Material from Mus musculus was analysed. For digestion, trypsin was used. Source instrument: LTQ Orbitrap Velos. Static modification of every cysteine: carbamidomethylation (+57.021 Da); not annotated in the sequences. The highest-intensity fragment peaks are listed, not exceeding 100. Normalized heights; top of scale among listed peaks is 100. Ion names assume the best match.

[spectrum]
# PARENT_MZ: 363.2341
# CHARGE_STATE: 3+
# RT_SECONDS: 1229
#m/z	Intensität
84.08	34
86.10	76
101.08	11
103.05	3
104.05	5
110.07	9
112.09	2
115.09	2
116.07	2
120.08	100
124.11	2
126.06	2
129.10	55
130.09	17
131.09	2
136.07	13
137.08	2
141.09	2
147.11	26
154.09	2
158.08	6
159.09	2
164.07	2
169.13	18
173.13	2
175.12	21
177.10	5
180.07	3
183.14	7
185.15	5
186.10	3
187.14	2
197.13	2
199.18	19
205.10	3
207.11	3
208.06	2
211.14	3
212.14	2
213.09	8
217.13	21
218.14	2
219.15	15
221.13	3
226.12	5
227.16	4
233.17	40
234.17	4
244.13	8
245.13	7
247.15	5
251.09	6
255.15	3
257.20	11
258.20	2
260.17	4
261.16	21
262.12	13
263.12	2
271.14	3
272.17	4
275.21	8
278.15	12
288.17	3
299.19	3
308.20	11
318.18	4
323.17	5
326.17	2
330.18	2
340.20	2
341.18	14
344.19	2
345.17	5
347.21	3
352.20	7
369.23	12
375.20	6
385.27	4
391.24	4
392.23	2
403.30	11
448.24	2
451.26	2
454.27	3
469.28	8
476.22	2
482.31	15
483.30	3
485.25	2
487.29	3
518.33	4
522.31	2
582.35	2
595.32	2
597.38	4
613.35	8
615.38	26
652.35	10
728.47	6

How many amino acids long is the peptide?
Peptide length = 9 residues.

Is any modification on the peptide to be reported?
None to report.

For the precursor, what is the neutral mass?
Computed: 1086.680 Da. Method: (m/z − 1.00728) × 3.

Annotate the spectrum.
{"y1+ +K": 147.11, "y2+ +K": 275.21, "y3+ +K": 403.30, "y4+ +D": 518.33, "y5+ +P": 615.38, "y5++": 308.20, "y6+ +L": 728.47, "b2+ +VF": 247.15, "y1-NH3+": 130.09, "y2-H2O+": 257.20, "y5-H2O+": 597.38, "y5-H2O++": 299.19, "a2+": 219.15, "int. LPD": 326.17, "int. PDK": 341.18, "int. LPDK": 454.27, "int. PDKK": 469.28, "imm(L/I)": 86.10, "imm(F)": 120.08, "y1-NH3+ isotope": 131.09}

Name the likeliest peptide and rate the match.
VFLLPDKKK
Certainty: high

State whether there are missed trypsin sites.
n = 2; after K7 and K8.